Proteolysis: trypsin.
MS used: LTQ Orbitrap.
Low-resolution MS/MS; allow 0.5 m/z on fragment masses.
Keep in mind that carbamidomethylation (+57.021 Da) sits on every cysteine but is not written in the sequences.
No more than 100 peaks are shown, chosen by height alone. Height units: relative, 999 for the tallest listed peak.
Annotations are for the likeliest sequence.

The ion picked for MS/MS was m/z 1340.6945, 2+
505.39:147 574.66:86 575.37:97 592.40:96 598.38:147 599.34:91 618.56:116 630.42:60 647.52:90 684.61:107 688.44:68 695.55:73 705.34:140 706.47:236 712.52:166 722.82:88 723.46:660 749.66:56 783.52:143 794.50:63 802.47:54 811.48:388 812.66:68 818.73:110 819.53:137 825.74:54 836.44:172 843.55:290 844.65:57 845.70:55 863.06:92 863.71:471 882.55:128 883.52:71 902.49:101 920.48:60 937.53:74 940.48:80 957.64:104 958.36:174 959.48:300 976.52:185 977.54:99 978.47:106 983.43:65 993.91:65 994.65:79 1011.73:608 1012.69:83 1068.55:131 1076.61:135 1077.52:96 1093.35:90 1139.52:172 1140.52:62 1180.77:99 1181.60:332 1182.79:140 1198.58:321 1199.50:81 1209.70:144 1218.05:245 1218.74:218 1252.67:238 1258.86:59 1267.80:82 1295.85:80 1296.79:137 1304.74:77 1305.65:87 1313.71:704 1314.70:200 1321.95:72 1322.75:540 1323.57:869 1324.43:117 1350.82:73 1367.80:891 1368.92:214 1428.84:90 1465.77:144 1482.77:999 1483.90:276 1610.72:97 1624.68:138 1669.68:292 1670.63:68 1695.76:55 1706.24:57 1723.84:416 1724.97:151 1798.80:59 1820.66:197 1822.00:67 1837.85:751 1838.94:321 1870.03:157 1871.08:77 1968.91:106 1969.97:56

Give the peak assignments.
647.52  y6
843.55  y8
957.64  y9
1198.58  y11
1313.71  y12
1428.84  y13
1669.68  y16
1798.80  y17
1870.03  y18
1968.91  y19
712.52  b6
811.48  b7
882.55  b8
1011.73  b9
1068.55  b10
1139.52  b11
1252.67  b12
1367.80  b13
1482.77  b14
1610.72  b15
1723.84  b16
1837.85  b17
1267.80  b24^2
630.42  y6-NH3
940.48  y9-NH3
1181.60  y11-NH3
1295.85  y12-H2O
695.55  b6-NH3
794.50  b7-NH3
994.65  b9-NH3
1350.82  b13-NH3
1465.77  b14-NH3
783.52  a7
983.43  a9
684.61  b13^2 or a6
812.66  b7 isotope
844.65  y8 isotope
883.52  b8 isotope
1012.69  b9 isotope
1140.52  b11 isotope
1182.79  y11-NH3 isotope
1199.50  y11 isotope
1314.70  y12 isotope
1368.92  b13 isotope
1483.90  b14 isotope
1670.63  y16 isotope
1724.97  b16 isotope
1838.94  b17 isotope
1871.08  y18 isotope
1969.97  y19 isotope

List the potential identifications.
RNNTIIVAEGALDDQLNPVTANDVK (0.99)

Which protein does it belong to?
ATP-dependent 6-phosphofructokinase subunit alpha (PFK1, P16861), residues 447 to 471.

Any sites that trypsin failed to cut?
Cleavage was missed after R1, for a total of 1.